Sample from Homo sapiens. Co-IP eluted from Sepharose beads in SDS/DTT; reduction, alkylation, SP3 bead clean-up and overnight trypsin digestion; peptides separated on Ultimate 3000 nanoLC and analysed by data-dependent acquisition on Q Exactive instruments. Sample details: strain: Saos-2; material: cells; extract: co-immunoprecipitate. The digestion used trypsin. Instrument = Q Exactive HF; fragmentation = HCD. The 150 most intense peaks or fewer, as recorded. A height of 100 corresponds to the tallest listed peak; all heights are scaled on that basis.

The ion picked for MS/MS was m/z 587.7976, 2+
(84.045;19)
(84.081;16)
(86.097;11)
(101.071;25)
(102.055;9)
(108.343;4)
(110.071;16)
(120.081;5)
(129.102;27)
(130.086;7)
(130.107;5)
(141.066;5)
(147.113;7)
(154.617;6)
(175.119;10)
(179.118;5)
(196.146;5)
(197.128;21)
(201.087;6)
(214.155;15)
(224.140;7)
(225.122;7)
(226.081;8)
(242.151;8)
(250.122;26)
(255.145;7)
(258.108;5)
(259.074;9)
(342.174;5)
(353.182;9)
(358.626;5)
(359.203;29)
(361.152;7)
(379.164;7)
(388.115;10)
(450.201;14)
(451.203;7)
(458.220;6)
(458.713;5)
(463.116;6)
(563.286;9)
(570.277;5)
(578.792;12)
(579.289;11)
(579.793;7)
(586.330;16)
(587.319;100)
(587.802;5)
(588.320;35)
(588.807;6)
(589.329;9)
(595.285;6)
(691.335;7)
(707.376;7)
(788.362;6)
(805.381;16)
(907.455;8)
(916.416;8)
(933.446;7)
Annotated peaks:
147.113 → y1 +K
250.122 → y2 +C
379.164 → y3 +E
450.201 → y4 +A
563.286 → y5 +L
805.381 → y7 +NQ
933.446 → y8 +Q
242.151 → b2 +QL
129.102 → y1-H2O
130.086 → y1-NH3
361.152 → y3-H2O
788.362 → y7-NH3
916.416 → y8-NH3
458.220 → y8-H2O++
458.713 → y8-NH3++
224.140 → b2-H2O
225.122 → b2-NH3
353.182 → b3-NH3
595.285 → b5-NH3
707.376 → b6-H2O
907.455 → b8-H2O
101.071 → a1
214.155 → a2
578.792 → parent-H2O++
587.802 → parent++
201.087 → internal AE
84.045 → immonium E-H2O
84.081 → immonium K-NH3
86.097 → immonium L/I
102.055 → immonium E
130.107 → y1-H2O 13C
451.203 → y4 13C
579.289 → parent-H2O++ 13C
579.793 → parent-H2O++ 13C2
Leading candidate: QLQNQLAECK
Posterior probability: 99%
Competing matches: n/a
PTMs: none
Elemental formula: C48H83N15O17S
Monoisotopic mass: 1173.5812 Da
Precursor error: -0.5 ppm
Intensity explained: 51%
Protein match: Ankycorbin (RAI14, Q9P0K7)
Protein's organism: Homo sapiens
Observed mass: 1173.581 Da
Order taken from the database: Q1-L2, N4-Q5